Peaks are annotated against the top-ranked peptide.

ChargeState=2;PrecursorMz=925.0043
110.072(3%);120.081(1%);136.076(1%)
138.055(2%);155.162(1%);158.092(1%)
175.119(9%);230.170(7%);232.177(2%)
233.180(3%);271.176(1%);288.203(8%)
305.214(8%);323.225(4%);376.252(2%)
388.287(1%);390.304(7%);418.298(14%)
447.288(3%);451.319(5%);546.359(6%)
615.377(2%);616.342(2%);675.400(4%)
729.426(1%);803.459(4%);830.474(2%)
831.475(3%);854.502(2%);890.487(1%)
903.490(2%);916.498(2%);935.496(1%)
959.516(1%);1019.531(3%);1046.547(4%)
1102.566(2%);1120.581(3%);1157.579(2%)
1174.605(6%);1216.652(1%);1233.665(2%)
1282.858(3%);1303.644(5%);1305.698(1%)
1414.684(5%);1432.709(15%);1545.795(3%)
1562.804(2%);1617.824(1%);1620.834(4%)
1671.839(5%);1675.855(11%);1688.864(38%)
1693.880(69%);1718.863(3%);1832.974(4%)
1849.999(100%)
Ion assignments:
158.092  y1-NH3
175.119  y1
271.176  y2-NH3
288.203  y2
305.214  tag ion
390.304  a1
418.298  b1
546.359  b2
616.342  y5
675.400  b3
729.426  y6
803.459  b4
830.474  y7
890.487  b5
916.498  precursor-NH3++
959.516  y8
1019.531  b6
1046.547  y9
1102.566  b7-H2O
1120.581  b7
1157.579  y10-NH3
1174.605  y10
1233.665  b8
1303.644  y11
1414.684  y12-NH3
Candidate sequences:
- [TMTpro]-IQEQSETLAQELR 0.99
Theoretical neutral mass: 1847.9913 Da
Precursor error: +1.5 ppm
Explained intensity: 25%
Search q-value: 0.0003
Protein: V-type proton ATPase subunit a (TCIRG1, A0A9F2MYD3)
Location: 97-109
Taxon: Python bivittatus
Precursor neutral mass: 1847.994 Da

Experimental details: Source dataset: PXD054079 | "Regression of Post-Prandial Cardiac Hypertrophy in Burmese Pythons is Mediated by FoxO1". Source species: Python bivittatus. Conditions of this sample: material: heart ventricle tissue; mixed: pooled feeding timepoints (TMT multiplex). Proteins were proteolysed with trypsin. Instrument of acquisition: Q Exactive HF-X. The software merged each recognised isotope cluster into one peak at charge 1.